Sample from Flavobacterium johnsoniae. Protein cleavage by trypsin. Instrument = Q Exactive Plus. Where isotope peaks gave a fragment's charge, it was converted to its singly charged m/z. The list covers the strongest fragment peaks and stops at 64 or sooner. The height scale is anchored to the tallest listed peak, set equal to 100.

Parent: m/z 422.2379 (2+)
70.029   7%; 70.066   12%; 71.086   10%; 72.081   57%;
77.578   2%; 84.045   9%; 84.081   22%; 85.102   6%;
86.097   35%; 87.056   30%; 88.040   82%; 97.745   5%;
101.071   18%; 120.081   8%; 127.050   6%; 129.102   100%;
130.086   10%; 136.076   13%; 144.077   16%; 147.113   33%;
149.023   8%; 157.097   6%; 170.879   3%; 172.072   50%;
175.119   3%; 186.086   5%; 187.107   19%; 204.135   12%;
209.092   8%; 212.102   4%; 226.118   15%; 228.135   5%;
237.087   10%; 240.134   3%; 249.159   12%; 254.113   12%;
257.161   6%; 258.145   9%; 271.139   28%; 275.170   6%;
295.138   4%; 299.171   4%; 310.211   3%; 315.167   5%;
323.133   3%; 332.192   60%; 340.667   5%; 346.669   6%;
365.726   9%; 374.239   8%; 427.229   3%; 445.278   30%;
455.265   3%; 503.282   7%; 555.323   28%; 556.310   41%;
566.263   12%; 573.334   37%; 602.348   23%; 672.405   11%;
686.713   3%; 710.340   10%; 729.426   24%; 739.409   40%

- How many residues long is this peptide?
  8 amino acid residues.

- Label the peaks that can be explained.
  72.08 immonium V, 84.05 immonium Q-NH3, 84.08 immonium K-NH3, 86.10 immonium L/I, 87.06 a1, 101.07 immonium Q, 129.10 y1-H2O, 130.09 y1-NH3, 144.08 a2, 147.11 y1, 157.10 internal GV, 172.07 b2, 186.09 internal GQ, 228.14 internal VQ, 254.11 b3-NH3, 257.16 y2-H2O, 258.15 y2-NH3, 271.14 b3, 275.17 y2, 299.17 internal QIG, 315.17 y3-NH3, 332.19 y3, 427.23 internal QIGQ, 445.28 y4, 556.31 y5-NH3, 573.33 y5, 672.41 y6, 729.43 y7

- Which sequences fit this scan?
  {"NGVQIGQK": "99%"}